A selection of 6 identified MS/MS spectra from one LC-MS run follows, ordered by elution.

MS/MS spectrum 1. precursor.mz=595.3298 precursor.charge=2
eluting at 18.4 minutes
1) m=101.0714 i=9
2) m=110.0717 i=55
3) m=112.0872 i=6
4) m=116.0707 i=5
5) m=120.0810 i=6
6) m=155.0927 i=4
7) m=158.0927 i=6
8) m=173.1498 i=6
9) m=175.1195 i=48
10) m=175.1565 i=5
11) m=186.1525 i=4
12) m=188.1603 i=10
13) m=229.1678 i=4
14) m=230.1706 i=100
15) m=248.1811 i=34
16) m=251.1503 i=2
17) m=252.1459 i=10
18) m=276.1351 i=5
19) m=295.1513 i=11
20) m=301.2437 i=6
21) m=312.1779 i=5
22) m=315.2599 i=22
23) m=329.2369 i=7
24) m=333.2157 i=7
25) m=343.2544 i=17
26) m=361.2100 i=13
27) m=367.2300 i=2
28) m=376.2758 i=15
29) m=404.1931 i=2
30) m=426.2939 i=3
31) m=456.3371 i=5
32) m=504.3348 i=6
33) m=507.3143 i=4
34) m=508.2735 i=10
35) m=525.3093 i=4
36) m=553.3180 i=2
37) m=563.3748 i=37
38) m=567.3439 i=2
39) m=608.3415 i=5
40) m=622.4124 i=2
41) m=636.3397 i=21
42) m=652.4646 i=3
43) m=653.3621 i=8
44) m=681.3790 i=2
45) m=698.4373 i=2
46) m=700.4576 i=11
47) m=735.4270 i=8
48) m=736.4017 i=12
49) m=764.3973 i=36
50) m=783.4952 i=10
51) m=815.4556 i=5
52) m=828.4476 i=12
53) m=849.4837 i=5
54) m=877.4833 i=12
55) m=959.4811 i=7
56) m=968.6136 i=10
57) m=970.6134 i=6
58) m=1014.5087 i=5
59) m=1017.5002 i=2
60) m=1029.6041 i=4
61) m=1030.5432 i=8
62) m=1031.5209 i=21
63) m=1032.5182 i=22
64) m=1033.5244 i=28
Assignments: y(1)+ (175.1195); y(2)+ (312.1779); y(4)+ (553.3180); y(5)+ (681.3790); y(6)+ (828.4476); b(1)+ (361.2100); b(2)+ (508.2735); b(3)+ (636.3397); b(4)+ (764.3973); b(5)+ (877.4833); y(1)-NH3+ (158.0927); y(2)-NH3+ (295.1513); a(1)+ (333.2157); a(3)+ (608.3415); a(4)+ (736.4017); a(5)+ (849.4837); FQQ internal (404.1931); Q immonium (101.0714); H immonium (110.0717); R-NH3 immonium (112.0872); F immonium (120.0810); tag ion (230.1706)
Best hit: [TMT6plex]-MFQQIHR with an M+1 precursor (prob. 0.99)
Molecular formula: C50[13C]4H86N15[15N]O12S | Protein match: Vinexin (SORBS3, O60504) | Protein's organism: Homo sapiens

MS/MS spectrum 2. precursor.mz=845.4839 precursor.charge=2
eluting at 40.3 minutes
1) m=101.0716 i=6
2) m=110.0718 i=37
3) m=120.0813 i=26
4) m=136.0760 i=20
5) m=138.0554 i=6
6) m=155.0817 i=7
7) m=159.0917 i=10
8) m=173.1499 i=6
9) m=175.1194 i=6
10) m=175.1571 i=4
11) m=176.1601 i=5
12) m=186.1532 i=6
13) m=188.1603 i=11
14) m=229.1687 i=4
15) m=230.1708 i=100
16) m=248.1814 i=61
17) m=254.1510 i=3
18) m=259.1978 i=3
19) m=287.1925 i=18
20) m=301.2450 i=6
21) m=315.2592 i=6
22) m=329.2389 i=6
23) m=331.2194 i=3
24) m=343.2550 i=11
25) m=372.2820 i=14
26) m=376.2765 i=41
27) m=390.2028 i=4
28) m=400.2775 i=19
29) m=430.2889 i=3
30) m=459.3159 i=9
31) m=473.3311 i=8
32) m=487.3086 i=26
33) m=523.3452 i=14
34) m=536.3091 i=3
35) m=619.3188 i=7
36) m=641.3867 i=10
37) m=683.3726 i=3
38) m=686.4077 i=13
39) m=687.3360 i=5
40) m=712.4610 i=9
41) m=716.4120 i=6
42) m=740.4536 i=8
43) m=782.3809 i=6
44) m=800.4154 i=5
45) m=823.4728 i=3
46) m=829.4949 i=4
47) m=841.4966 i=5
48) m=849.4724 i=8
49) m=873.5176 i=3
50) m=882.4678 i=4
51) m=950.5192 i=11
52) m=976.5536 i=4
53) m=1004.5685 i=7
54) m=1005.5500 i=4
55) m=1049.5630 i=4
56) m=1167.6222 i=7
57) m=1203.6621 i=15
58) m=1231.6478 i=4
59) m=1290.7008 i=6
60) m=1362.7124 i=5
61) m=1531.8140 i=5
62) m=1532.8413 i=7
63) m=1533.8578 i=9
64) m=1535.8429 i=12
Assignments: y(1)+ (376.2765); y(2)+ (523.3452); y(3)+ (686.4077); y(4)+ (849.4724); y(5)+ (950.5192); y(8)+ (1203.6621); y(9)+ (1290.7008); b(1)+ (287.1925); b(2)+ (400.2775); b(3)+ (487.3086); b(5)+ (641.3867); b(6)+ (740.4536); b(7)+ (841.4966); b(8)+ (1004.5685); b(9)+ (1167.6222); a(1)+ (259.1978); a(2)+ (372.2820); a(3)+ (459.3159); a(6)+ (712.4610); PGV internal (254.1510); F immonium (120.0813); Y immonium (136.0760); tag ion (230.1708)
Best hit: [TMT6plex]-GLSPGVTYYFK[TMT6plex] (prob. 0.99)
Molecular formula: C76[13C]8H126N14[15N]2O20 | Protein match: Fibronectin (FN1, P02751) | Protein's organism: Homo sapiens

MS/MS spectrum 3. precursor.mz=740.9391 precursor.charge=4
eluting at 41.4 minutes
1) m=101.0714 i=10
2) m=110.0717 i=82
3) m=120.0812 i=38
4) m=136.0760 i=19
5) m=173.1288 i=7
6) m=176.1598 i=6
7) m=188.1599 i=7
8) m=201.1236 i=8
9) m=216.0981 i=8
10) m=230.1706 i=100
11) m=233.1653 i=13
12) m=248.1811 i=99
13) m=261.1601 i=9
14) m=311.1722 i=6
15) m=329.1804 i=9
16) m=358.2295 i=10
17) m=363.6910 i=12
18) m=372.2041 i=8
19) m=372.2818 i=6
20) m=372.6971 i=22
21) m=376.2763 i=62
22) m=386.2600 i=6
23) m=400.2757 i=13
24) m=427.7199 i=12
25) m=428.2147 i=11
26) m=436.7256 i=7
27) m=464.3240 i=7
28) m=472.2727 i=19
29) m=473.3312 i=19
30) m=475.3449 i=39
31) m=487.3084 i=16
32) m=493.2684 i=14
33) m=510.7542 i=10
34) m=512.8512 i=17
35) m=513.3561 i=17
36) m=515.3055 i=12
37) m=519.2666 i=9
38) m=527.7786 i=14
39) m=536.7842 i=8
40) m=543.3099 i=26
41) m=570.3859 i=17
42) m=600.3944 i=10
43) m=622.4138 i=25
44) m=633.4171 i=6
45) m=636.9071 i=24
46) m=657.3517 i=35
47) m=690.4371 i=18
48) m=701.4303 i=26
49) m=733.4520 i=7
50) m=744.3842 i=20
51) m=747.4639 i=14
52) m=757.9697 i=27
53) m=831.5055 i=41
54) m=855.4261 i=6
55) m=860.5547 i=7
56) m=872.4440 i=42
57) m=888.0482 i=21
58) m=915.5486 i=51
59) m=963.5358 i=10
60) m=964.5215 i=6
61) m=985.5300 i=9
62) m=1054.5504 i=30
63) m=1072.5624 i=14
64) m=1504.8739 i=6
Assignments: y(1)+ (376.2763); y(2)+ (475.3449); y(4)+ (633.4171); y(5)+ (690.4371); y(7)+ (915.5486); y(8)++ (636.9071); y(9)++ (701.4303); y(10)++ (757.9697); y(11)++ (831.5055); y(12)++ (888.0482); b(1)+ (358.2295); b(2)+ (472.2727); b(3)+ (543.3099); b(4)+ (657.3517); b(5)+ (744.3842); b(6)+ (872.4440); b(7)+ (985.5300); b(8)+ (1072.5624); b(8)-H2O+ (1054.5504); LS-CO internal (173.1288); LS internal (201.1236); SQ internal (216.0981); LF-CO internal (233.1653); LF internal (261.1601); SQL-H2O internal (311.1722); SQL internal (329.1804); EK[TMT6plex] internal (487.3084); IEK[TMT6plex] internal (600.3944); FIEK[TMT6plex] internal (747.4639); Q immonium (101.0714); F immonium (120.0812); tag ion (230.1706)
Best hit: [TMT6plex]-QNANSQLSILFIEK[TMT6plex]PQGGTVK[TMT6plex] with an M+1 precursor (prob. 0.99)
Molecular formula: C124[13C]12H226N31[15N]3O38 | Protein match: Myosin-binding protein C, slow-type (MYBPC1, Q00872) | Protein's organism: Homo sapiens

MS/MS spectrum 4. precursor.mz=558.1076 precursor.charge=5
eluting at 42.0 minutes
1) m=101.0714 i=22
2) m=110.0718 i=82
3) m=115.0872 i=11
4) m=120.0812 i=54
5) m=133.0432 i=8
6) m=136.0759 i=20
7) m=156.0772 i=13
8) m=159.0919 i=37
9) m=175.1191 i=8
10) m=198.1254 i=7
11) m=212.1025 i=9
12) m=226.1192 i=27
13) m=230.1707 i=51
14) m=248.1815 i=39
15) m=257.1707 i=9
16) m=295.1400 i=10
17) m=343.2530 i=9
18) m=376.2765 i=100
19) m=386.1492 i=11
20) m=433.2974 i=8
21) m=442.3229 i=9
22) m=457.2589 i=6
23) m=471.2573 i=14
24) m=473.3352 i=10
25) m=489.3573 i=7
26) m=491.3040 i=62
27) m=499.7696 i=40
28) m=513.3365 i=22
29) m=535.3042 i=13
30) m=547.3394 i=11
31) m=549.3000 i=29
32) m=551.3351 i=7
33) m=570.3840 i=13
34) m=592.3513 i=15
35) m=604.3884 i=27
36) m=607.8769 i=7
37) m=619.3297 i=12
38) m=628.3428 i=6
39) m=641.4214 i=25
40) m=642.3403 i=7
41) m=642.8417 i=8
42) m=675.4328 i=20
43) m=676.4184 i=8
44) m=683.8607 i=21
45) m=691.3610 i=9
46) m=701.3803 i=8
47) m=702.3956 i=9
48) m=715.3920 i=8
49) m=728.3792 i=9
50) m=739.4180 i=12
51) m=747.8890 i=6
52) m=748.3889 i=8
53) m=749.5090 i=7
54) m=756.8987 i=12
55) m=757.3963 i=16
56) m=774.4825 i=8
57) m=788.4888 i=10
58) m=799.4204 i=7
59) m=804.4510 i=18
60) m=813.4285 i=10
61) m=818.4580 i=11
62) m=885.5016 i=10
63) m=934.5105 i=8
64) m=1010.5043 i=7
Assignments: y(1)+ (376.2765); y(2)+ (491.3040); y(3)+ (604.3884); y(4)+ (675.4328); y(5)+ (774.4825); y(6)+ (934.5105); b(4)+ (691.3610); b(5)+ (804.4510); b(6)++ (471.2573); b(7)++ (499.7696); b(8)++ (549.3000); b(9)++ (642.3403); b(11)++ (756.8987); b(12)++ (813.4285); y(9)-NH3++ (628.3428); b(10)-H2O++ (683.8607); b(11)-H2O++ (747.8890); b(11)-NH3++ (748.3889); PQ-CO internal (198.1254); PQ internal (226.1192); PQC[Carbamidomethyl] internal (386.1492); Q immonium (101.0714); H immonium (110.0718); C(cam) immonium (133.0432); W immonium (159.0919); tag ion (230.1707); b(9)++ isotope (642.8417); b(11)++ isotope (757.3963)
Best hit: [TMT6plex]-SITC[Carbamidomethyl]IHGVWTQLPQC[Carbamidomethyl]VAIDK[TMT6plex] with an M+2 precursor (prob. 0.98)
Molecular formula: C118[13C]8H204N30[15N]2O34S2 | Protein match: Complement factor H (CFH, P08603) | Protein's organism: Homo sapiens

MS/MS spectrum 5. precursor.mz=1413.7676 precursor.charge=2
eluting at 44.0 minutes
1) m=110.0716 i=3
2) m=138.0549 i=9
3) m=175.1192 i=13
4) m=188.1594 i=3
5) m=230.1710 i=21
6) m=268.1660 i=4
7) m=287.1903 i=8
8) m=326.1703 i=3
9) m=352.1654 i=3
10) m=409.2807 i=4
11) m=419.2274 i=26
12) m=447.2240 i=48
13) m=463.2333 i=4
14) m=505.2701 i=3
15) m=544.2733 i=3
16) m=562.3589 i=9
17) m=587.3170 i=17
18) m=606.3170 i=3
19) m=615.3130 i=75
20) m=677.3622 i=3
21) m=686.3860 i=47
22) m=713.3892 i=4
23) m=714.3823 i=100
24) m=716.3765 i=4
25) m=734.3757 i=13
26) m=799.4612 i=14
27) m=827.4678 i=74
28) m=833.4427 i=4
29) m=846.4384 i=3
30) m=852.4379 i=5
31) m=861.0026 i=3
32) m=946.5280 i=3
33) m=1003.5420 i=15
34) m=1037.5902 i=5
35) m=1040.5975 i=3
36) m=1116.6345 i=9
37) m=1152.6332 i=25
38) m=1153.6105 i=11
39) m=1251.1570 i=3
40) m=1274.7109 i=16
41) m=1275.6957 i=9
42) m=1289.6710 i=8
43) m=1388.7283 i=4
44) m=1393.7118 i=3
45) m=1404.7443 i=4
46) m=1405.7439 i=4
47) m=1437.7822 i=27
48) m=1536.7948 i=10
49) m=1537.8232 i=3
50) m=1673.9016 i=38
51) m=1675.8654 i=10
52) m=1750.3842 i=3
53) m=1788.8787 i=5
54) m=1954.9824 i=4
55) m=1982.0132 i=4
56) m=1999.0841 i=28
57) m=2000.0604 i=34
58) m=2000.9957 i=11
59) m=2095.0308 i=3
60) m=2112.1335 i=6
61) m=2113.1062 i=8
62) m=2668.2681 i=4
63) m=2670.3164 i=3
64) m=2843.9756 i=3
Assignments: y(1)+ (175.1192); y(4)+ (505.2701); y(5)+ (606.3170); y(6)+ (677.3622); y(7)+ (734.3757); y(8)+ (833.4427); y(9)+ (946.5280); y(10)+ (1003.5420); y(11)+ (1116.6345); y(13)+ (1274.7109); y(14)+ (1437.7822); y(16)+ (1673.9016); y(19)+ (1999.0841); y(20)+ (2112.1335); b(1)+ (287.1903); b(2)+ (447.2240); b(3)+ (544.2733); b(4)+ (615.3130); b(5)+ (714.3823); b(6)+ (827.4678); b(8)+ (1037.5902); b(9)+ (1152.6332); b(10)+ (1289.6710); b(11)+ (1388.7283); y(7)-H2O+ (716.3765); y(19)-NH3+ (1982.0132); b(14)-H2O++ (846.4384); a(2)+ (419.2274); a(4)+ (587.3170); a(5)+ (686.3860); p-NH3++ (1404.7443); PAV internal (268.1660); PID internal (326.1703); H immonium (110.0716); tag ion (230.1710)
Best hit: [TMT6plex]-GC[Carbamidomethyl]PAVLPIDHVYGTLGIVGATTTQR with an M+1 precursor (prob. 0.99)
Molecular formula: C122[13C]4H206N33[15N]O37S | Protein match: Periostin (POSTN, Q15063) | Protein's organism: Homo sapiens

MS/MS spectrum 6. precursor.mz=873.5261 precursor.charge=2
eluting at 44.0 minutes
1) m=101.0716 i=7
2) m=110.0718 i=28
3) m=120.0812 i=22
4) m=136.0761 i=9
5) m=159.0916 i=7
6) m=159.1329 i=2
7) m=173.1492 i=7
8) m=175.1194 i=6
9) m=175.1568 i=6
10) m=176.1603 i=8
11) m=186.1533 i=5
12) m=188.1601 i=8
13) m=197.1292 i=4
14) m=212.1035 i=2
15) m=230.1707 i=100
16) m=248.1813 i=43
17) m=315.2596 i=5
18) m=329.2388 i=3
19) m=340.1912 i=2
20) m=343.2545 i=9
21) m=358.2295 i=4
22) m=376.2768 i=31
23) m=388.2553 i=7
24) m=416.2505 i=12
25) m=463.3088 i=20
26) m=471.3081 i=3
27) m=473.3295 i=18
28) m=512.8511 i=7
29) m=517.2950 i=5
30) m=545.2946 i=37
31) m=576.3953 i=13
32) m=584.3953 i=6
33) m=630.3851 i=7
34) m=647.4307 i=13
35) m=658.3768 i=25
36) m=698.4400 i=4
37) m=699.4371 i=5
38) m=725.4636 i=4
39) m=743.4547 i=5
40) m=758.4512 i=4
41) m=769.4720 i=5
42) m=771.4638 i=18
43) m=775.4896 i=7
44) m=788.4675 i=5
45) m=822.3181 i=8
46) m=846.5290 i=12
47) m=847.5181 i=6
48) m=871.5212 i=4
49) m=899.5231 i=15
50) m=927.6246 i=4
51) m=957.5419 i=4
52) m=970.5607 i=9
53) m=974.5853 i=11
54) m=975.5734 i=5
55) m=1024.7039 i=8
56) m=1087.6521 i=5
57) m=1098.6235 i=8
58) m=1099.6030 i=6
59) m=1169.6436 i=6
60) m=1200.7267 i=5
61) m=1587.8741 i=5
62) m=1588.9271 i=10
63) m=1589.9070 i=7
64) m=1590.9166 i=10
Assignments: y(1)+ (376.2768); y(2)+ (463.3088); y(3)+ (576.3953); y(4)+ (647.4307); y(5)+ (775.4896); y(6)+ (846.5290); y(7)+ (974.5853); b(1)+ (416.2505); b(2)+ (545.2946); b(3)+ (658.3768); b(4)+ (771.4638); b(5)+ (899.5231); b(6)+ (970.5607); b(7)+ (1098.6235); b(8)+ (1169.6436); a(1)+ (388.2553); a(2)+ (517.2950); a(3)+ (630.3851); a(5)+ (871.5212); Q immonium (101.0716); W immonium (159.0916); tag ion (230.1707)
Best hit: [TMT6plex]-WELLQAQALSK[TMT6plex] with an M+1 precursor (prob. 0.99)
Molecular formula: C75[13C]8H135N17[15N]2O21 | Protein match: Nesprin-1 (SYNE1, Q8NF91) | Protein's organism: Homo sapiens

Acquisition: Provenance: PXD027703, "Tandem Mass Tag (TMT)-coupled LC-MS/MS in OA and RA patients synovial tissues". The sample originates from Homo sapiens. The sample: run type: fraction series; material: synovial tissue; mixed groups: rheumatoid arthritis pools and osteoarthritis pools; extract: high pH reversed-phase peptide fraction. Enzymatic digestion was performed using trypsin. Spectra from Q Exactive, fragmentation method HCD.